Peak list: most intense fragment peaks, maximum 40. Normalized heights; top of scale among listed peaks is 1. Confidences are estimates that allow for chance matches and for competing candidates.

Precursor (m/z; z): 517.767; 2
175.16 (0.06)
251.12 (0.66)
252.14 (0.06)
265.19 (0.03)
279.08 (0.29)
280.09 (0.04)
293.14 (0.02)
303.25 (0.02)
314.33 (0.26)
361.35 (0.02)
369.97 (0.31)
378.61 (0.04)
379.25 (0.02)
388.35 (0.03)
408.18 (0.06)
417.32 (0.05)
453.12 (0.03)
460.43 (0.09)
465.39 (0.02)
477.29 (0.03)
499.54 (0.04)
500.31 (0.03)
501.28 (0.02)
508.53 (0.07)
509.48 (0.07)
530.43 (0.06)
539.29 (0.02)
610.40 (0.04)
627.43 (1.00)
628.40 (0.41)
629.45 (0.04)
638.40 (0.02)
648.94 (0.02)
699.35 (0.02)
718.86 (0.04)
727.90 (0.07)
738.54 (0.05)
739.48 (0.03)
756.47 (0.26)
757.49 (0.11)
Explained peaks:
y1	175.16
y2	303.25
y3	417.32
y4	530.43
y5	627.43
y5++	314.33
y6	756.47
y7++	460.43
b2	279.08
b3	408.18
y5-NH3	610.40
y6-H2O	738.54
y6-H2O++	369.97
a2	251.12
y5 isotope	628.40
y6 isotope	757.49
Proposed peptide: DYEPLNKR
Reliability: 99%
Modified residues: none
Theoretical neutral mass: 1033.5193 Da
Explained intensity: 82%
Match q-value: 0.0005
Neutral mass: 1033.519 Da

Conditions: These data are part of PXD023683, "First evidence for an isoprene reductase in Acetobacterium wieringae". Pooled cell aggregates bead-beaten, 30 kDa filter washed, FASP with DTT/iodoacetamide and trypsin; nanoLC C18 30 min gradient, Orbitrap Fusion Lumos positive ESI data-dependent acquisition, label-free. Sample conditions: organism: enrichment culture (Acetobacterium wieringae and Comamonas sp.); material: cells; medium: H2/bicarbonate minimal medium; treatment: no isoprene; time: 10 days. Protease for the digest: trypsin. Instrument: Orbitrap Fusion Lumos, HCD. MS2 resolution: low (0.5 m/z tolerance).